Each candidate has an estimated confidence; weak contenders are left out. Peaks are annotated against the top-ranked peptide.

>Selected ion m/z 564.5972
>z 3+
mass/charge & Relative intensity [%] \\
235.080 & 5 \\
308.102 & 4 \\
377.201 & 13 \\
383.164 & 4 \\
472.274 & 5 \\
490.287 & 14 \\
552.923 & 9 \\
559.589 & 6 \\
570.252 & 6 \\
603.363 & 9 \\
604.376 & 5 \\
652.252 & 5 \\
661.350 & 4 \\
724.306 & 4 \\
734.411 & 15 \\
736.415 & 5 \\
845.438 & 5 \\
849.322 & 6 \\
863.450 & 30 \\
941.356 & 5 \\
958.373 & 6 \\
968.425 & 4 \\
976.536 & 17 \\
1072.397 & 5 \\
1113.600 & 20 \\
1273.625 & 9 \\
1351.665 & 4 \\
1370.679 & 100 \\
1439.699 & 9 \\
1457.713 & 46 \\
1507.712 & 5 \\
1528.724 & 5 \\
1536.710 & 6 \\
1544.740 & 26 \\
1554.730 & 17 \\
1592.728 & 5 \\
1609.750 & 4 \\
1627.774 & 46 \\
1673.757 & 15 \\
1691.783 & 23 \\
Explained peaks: 377.20 [y3], 490.29 [y4], 603.36 [y5], 734.41 [y6], 863.45 [y7], 976.54 [y8], 1113.60 [y9], 1273.63 [y10], 1370.68 [y11], 1457.71 [y12], 1544.74 [y13], 958.37 [b8], 472.27 [y4-H2O], 845.44 [y7-H2O], 1439.70 [y12-H2O], 652.25 [b6-CH4SO], 1691.78 [prec]
Peptide: M(+15.99)SSPC(+57.02)HIEMILTEK
Confidence in the match: confident, 99%
Chemical formula: C70H118N18O24S3; Precursor mass error: -1.8 ppm; Explained intensity: 66%; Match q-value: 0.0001; Precursor neutral mass: 1690.770 Da; Termini: one end was not made by the enzyme; Order taken from the database: T12-K14

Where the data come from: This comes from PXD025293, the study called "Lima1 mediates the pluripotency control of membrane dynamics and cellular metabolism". The biological material was derived from Mus musculus. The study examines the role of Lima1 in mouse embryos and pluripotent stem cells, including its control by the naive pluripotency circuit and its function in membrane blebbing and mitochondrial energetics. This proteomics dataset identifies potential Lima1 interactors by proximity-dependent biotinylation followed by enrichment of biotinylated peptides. Sample details: treatment: proximity-dependent biotinylation of Lima1 interactors; extract: anti-biotin antibody enrichment of biotinylated peptides. Enzyme: trypsin. Spectra from timsTOF Pro. Note that fragments of known charge are reported as if singly charged.